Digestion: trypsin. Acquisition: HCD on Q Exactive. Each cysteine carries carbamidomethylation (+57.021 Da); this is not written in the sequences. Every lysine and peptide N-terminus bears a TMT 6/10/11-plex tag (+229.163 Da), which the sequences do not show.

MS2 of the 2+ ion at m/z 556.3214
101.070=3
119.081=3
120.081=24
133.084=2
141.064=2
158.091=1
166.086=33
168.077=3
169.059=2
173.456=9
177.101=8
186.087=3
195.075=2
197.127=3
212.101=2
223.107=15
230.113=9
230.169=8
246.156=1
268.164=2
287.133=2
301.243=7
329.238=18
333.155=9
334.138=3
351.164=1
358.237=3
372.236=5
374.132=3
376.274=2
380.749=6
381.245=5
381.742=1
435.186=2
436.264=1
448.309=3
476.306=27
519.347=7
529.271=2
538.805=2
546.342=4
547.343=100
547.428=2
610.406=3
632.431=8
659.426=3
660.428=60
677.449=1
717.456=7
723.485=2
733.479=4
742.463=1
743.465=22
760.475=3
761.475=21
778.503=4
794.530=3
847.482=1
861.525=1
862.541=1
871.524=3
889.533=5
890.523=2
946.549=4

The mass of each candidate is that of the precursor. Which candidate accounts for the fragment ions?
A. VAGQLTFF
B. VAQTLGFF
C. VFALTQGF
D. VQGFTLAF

C. Totals of matched b and y ions: 3 for A, 4 for B, 10 for C and 3 for D.

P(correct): 99%
Peaks accounted for:
547.34	b3+
660.43	b4+
166.09	y1+
476.31	b2+
120.08	imm(F)
743.47	b5-H2O+
761.48	b5+
329.24	b1+
223.11	y2+
333.16	y3-H2O+
230.11	internal TQ
230.17	whole tag
632.43	a4+
519.35	a3+
301.24	a1+
889.53	b6+
946.55	b7+
733.48	a5+
334.14	y3-NH3+
186.09	internal QG
871.52	b6-H2O+
448.31	a2+
101.07	imm(Q)
435.19	y4-NH3+
212.10	internal TQ-H2O
287.13	internal TQG
351.16	y3+
158.09	internal QG-CO